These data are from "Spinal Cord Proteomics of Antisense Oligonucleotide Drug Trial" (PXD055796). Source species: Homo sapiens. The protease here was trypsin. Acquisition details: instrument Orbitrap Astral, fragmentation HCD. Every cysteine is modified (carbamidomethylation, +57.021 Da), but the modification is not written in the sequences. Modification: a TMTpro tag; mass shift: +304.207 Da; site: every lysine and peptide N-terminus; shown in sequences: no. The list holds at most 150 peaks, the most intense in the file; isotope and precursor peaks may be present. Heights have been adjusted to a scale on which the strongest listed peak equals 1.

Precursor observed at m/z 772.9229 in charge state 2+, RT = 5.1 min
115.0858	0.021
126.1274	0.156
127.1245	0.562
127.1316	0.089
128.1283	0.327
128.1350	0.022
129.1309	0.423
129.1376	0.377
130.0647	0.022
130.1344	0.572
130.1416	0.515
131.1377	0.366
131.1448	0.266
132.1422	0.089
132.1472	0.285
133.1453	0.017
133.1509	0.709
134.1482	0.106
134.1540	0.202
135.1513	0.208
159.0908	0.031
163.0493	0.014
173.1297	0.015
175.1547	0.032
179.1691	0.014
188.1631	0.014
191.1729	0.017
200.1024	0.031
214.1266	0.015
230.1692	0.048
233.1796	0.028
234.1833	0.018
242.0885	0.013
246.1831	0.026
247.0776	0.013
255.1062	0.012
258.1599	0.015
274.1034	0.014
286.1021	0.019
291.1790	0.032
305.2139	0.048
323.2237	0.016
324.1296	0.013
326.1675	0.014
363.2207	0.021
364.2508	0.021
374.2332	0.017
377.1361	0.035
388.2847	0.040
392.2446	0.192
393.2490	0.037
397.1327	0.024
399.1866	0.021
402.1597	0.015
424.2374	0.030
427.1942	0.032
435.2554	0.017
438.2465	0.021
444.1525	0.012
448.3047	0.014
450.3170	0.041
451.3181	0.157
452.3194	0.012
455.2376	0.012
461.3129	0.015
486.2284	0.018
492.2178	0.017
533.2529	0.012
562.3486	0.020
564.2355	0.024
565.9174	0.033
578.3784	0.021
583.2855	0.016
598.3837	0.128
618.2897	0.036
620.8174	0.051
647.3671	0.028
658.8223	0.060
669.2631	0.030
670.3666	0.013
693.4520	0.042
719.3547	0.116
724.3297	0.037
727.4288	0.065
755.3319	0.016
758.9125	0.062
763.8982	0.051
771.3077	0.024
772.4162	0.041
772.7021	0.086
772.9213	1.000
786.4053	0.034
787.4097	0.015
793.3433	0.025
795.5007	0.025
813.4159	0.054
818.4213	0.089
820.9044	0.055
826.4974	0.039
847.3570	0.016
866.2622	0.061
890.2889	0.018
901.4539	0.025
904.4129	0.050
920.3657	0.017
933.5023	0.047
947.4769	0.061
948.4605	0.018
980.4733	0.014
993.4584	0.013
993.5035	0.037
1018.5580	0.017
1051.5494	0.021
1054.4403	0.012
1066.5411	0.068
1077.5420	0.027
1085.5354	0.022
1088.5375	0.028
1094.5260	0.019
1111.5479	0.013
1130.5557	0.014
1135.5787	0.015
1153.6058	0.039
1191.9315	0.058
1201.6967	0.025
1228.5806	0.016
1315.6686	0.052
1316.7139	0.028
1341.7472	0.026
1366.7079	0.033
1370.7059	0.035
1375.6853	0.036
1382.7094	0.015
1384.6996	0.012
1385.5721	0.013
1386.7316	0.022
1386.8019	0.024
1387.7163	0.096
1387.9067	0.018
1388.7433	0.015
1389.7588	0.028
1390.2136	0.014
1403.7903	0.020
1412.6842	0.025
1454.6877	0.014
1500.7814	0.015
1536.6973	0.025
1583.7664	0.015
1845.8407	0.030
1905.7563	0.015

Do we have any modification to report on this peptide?
No, there is none to report.

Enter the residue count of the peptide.
Its length is 8 residues.

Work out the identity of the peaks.
451.3181 y1 | 598.3837 y2 | 727.4288 y3 | 826.4974 y4 | 1153.6058 y7 | 392.2446 b1 | 719.3547 b4 | 818.4213 b5 | 1094.5260 b7 | 1135.5787 y7-18 | 364.2508 a1 | 1066.5411 a7 | 772.9213 prec(2+) | 305.2139 tag ion | 126.1274 reporter | 127.1245 reporter | 127.1316 reporter | 128.1283 reporter | 128.1350 reporter | 129.1309 reporter | 129.1376 reporter | 130.1344 reporter | 130.1416 reporter | 131.1377 reporter | 131.1448 reporter | 132.1422 reporter | 132.1472 reporter | 133.1453 reporter | 133.1509 reporter | 134.1482 reporter | 134.1540 reporter | 135.1513 reporter | 393.2490 b1+i | 452.3194 y1+i

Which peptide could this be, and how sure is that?
SPDDVEFK, near certain, 98%

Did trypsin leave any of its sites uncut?
None.